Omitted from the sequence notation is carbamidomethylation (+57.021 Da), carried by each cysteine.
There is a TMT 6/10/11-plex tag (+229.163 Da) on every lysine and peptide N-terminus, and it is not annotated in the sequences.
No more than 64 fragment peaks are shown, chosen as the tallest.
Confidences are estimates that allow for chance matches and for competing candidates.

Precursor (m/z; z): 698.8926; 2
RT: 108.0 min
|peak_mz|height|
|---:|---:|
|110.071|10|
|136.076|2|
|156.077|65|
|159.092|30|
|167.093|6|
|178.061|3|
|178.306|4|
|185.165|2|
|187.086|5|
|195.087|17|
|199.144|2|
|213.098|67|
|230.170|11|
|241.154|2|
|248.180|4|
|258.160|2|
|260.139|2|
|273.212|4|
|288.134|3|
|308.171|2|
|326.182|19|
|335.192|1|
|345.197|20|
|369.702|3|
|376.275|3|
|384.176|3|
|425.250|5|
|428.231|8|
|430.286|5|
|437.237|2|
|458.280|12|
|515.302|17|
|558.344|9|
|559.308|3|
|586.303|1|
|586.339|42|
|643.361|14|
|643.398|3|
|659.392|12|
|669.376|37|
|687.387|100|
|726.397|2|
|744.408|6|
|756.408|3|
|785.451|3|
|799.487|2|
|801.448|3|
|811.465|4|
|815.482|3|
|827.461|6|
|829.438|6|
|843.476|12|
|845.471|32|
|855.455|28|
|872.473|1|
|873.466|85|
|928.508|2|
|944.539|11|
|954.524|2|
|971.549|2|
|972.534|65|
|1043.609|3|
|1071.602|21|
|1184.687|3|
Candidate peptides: {"DLGATWVVLGH": "99%"}
PTMs: only the fixed ones
Elemental formula: C62[13C]4H102N15[15N]O17
Precursor error: -0.5 ppm
Matched intensity: 85%
Bonds covered: 10 of 10
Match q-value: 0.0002
Protein match: Triosephosphate isomerase (Tpi1, P17751)
Observed mass: 1395.771 Da
Peptide ends: one end was not made by the enzyme
Order not shown by the fragments: none
Peak assignments: imm(H) at 110.071, y1 at 156.077, imm(W) at 159.092, y2-H2O at 195.087, int VV at 199.144, y2 at 213.098, intact tag at 230.170, int TW-CO at 260.139, int TW at 288.134, y3-H2O at 308.171, y3 at 326.182, b1 at 345.197, y4 at 425.250, a2 at 430.286, b2 at 458.280, b3 at 515.302, a4 at 558.344, b4 at 586.339, a5 at 659.392, b5-H2O at 669.376, b5 at 687.387, a6 at 845.471, b6-H2O at 855.455, b6 at 873.466, a7 at 944.539, b7-H2O at 954.524, b7 at 972.534, a8 at 1043.609, b8 at 1071.602, b9 at 1184.687

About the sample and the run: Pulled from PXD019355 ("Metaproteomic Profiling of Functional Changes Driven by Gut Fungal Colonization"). Source species: Mus musculus. Experimental condition: material: jejunal tissue. Peptides were generated by digestion with trypsin. Run on Orbitrap Fusion Lumos, fragmented with HCD.